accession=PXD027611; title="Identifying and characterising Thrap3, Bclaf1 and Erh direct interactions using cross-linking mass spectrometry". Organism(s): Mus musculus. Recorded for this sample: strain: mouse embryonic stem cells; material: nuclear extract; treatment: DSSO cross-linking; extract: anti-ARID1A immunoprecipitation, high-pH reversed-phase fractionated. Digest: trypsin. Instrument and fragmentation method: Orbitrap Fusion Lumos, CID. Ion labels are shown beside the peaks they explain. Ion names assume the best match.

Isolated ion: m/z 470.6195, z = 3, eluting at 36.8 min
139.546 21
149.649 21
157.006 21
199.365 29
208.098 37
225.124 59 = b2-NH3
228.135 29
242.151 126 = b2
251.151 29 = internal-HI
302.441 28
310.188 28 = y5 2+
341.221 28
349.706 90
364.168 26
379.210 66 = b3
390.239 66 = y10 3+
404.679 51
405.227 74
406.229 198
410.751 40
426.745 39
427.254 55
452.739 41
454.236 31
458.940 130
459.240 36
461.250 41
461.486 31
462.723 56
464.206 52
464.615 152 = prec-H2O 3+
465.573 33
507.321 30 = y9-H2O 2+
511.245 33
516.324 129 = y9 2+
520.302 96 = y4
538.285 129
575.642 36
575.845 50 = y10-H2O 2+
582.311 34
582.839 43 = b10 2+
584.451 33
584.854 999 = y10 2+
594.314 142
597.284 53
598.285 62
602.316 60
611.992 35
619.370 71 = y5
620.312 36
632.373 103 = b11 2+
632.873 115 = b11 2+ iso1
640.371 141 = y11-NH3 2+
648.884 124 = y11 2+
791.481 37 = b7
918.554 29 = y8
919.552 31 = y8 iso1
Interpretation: IQHIVSLVHHVK
Estimated probability: 99%
Calculated mass: 1408.8303 Da
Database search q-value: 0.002
Protein's organism: Mus musculus
Residues whose order the peaks leave open: V5-L7